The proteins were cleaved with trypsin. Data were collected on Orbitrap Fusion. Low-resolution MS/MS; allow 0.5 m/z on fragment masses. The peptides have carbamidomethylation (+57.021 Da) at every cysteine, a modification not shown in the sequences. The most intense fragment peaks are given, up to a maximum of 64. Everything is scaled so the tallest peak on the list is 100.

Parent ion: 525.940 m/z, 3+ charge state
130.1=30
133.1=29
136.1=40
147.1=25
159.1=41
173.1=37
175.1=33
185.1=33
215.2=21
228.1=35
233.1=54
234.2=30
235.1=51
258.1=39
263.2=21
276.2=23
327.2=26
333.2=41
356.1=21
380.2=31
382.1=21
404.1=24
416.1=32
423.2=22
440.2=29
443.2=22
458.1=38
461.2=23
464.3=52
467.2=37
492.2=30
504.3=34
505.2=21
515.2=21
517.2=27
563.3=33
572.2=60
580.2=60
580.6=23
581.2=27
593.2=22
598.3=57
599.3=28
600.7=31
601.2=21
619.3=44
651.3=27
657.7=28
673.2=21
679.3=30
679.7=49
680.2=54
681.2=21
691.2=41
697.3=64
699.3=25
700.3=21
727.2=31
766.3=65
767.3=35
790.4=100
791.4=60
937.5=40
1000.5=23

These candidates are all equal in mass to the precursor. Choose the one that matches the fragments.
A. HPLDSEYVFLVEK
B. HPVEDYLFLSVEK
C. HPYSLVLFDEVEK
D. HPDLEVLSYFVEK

C.

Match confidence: high
Ion assignments: y1 at 147.1; y2 at 276.2; y4 at 504.3; y5 at 619.3; y6 at 766.3; y7^2+ at 440.2; b2 at 235.1; b5 at 598.3; b6 at 697.3; b11^2+ at 651.3; b4-18 at 467.2; b10^2+ or y5-18 at 601.2; Y immonium at 136.1; b5 13C at 599.3; y6 13C at 767.3